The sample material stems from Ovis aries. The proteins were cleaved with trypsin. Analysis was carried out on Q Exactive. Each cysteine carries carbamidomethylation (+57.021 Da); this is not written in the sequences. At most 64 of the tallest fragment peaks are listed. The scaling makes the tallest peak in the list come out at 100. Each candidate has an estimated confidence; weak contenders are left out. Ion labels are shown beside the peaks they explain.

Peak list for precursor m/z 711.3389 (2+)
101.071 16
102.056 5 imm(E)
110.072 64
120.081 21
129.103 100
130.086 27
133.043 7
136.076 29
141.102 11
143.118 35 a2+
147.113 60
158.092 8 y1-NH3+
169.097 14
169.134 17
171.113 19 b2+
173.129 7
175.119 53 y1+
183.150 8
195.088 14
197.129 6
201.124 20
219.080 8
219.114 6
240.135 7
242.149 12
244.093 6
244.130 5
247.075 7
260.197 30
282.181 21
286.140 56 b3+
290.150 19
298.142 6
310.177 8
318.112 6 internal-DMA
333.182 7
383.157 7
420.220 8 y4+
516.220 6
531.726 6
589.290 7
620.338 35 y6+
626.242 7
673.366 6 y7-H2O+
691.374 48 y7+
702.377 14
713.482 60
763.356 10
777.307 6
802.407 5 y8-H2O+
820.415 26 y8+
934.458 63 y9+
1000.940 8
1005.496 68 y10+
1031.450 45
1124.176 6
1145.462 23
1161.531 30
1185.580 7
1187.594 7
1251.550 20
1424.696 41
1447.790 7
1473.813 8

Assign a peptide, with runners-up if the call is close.
AVDMANEASLSSAR
Reliability: 99%

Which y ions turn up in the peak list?
y1, y4, y6, y7, y8, y9 and y10.